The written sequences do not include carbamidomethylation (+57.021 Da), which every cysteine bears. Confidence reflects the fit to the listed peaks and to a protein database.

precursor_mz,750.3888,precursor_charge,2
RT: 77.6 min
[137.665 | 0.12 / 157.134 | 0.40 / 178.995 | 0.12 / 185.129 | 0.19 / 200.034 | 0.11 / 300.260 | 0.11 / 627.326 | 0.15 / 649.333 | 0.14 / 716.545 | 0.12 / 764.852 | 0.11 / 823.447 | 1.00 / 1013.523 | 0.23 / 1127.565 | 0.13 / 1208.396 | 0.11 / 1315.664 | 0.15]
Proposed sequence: AISTNW[Trp->Kynurenin]PVFAFSR, 40%
Annotation: 157.134: a2 | 185.129: b2 | 627.326: y5 | 649.333: internal PVFAFS | 823.447: y7 | 1013.523: y8 | 1127.565: y9

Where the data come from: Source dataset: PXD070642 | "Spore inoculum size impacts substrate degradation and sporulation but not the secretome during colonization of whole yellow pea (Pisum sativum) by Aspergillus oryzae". The study covers Lathyrus oleraceus and Aspergillus oryzae RIB40. Proteolysis was carried out with trypsin. Spectra were acquired on Orbitrap Exploris 480.